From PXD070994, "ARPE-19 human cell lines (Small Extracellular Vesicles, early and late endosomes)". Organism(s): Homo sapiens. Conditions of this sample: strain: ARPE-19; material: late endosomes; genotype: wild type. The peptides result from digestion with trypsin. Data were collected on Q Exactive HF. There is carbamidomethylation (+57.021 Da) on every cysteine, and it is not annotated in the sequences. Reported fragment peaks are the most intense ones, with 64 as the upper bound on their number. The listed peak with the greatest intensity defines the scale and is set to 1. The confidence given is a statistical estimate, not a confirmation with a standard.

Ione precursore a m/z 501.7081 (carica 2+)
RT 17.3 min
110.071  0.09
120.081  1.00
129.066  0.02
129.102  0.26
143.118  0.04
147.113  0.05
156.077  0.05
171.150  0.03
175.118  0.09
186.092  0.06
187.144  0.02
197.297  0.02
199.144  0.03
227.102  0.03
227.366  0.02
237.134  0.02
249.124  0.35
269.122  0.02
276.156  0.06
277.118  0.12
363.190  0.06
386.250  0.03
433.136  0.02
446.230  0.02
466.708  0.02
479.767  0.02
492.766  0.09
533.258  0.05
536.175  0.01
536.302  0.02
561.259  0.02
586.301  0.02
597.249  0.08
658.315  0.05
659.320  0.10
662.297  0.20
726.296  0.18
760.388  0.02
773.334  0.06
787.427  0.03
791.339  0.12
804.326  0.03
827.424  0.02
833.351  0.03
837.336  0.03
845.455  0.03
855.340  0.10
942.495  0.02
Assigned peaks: imm(F) (120.081), y(1)-H2O (129.102), y(1) (147.113), a(2) (249.124), y(2) (276.156), b(2) (277.118), y(3) (363.190), y(5)-CH4SO (533.258), y(5) (597.249), y(6)-CH4SO (662.297), y(6) (726.296), y(7)-CH4SO (791.339), y(7)-H2O (837.336), y(7) (855.340)
Sequence: FEESM(ox)SEK
Conf.: very high, 99%
Could also be: none in contention
Modifications: oxidation on M5 | Chemical formula: C41H63N9O18S | Error: +0.5 ppm | Explained intensity: 69% | Protein match: Golgi apparatus protein 1 (GLG1, Q92896) | Position in protein: 343-350 | Species: Homo sapiens | Measured neutral mass: 1001.402 Da | Order not shown by the fragments: S4-M5